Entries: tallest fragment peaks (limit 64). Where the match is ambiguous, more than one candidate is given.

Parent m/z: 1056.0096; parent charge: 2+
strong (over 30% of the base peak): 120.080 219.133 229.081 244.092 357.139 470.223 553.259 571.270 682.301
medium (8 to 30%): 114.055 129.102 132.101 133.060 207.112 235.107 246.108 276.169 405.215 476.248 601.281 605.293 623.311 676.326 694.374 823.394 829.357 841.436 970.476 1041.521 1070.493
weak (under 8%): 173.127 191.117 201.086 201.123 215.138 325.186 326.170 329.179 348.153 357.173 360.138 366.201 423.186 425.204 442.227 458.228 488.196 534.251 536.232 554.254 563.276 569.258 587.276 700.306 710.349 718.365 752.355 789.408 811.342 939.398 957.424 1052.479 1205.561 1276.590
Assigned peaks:
114.055,b1
120.080,immonium F
132.101,y1
201.086,a2
201.123,y2-H2O
207.112,int(FS-CO)
215.138,int(LT)
219.133,y2
229.081,b2
235.107,int(FS)
244.092,int(DQ)
276.169,int(FK)
329.179,int(KEA)
348.153,int(AEF)
357.139,b3
357.173,int(DQL)
360.138,int(TEE)
366.201,y3
405.215,int(EFK)
442.227,a4
470.223,b4
476.248,int(AEFK)
488.196,int(TEEQ)
534.251,int(EFKE)
553.259,b5-H2O
571.270,b5
682.301,b6-H2O
694.374,y6
700.306,b6
811.342,b7-H2O
829.357,b7
841.436,y7
939.398,b8-H2O
970.476,y8
1041.521,y9
1052.479,b9-H2O
1070.493,b9
Peptide candidates:
1) [Acetyl]-ADQLTEEQIAEFKEAFSL	firm
Elemental formula: C94H143N21O34
Calculated mass: 2110.0106 Da
Matched intensity: 78%
Bonds covered: 14 of 17
Precursor neutral mass: 2110.005 Da

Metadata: Organism(s): Homo sapiens. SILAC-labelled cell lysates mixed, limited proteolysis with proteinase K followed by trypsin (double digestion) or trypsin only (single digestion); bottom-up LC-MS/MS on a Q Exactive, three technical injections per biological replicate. Experimental condition: material: cell lysate; method: SILAC, Q Exactive; silac pair: MCF-10A vs MCF-7. The fragmentation method was HCD.